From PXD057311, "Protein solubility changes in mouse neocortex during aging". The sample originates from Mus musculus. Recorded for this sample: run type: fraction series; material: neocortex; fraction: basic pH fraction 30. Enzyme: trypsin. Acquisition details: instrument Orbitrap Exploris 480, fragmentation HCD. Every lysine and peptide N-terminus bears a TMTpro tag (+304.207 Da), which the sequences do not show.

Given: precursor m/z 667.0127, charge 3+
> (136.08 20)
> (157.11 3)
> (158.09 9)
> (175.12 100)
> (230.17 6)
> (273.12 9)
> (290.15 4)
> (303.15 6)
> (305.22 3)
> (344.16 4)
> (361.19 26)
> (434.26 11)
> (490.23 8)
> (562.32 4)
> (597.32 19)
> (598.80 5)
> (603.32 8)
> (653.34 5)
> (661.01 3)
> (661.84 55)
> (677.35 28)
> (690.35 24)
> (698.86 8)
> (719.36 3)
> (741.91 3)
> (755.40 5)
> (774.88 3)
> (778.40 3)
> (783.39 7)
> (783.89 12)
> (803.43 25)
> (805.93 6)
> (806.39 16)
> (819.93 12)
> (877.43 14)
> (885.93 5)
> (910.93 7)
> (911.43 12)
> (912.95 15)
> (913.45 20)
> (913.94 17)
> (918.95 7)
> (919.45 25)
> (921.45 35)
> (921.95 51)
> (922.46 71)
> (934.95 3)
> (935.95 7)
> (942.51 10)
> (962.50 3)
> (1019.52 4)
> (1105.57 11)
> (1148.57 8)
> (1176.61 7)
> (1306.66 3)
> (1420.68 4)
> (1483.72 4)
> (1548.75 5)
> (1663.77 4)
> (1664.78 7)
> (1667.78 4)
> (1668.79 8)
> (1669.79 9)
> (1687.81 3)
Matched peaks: y1 +R 175.12, y2 +D 290.15, y3 +A 361.19, y4 +E 490.23, y5 +L 603.32, y6 +S 690.35, y7 +L 803.43, y10++ +AYR 597.32, y11++ +E 661.84, y12++ +D 719.36, y13++ +Q 783.39, b1 +E 434.26, b2 +Q 562.32, b3 +D 677.35, b4 +E 806.39, b5 +A 877.43, b7++ +YR 598.80, b9++ +LS 698.86, b10++ +L 755.40, b11++ +E 819.93, b13++ +AD 912.95, y1-H2O 157.11, y1-NH3 158.09, y2-NH3 273.12, y3-NH3 344.16, y8-NH3 942.51, y9-NH3 1105.57, y10-NH3 1176.61, y12-NH3 1420.68, y13-NH3 1548.75, y13-NH3++ 774.88, a4 778.40, precursor-H2O+++ 661.01, immonium Y 136.08, cleaved tag 305.22, y13++ isotope 783.89, b13++ isotope 913.45
Candidate peptides: {"EQDEAYRLSLEADR": "99%"}
Molecular formula: C78[13C]7H136N22[15N]2O31
Monoisotopic mass: 1997.9979 Da
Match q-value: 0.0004
Source protein: FAS-associated factor 1 (Faf1, P54731)
Neutral mass: 1998.016 Da
Residues the ladder does not order: Y6-R7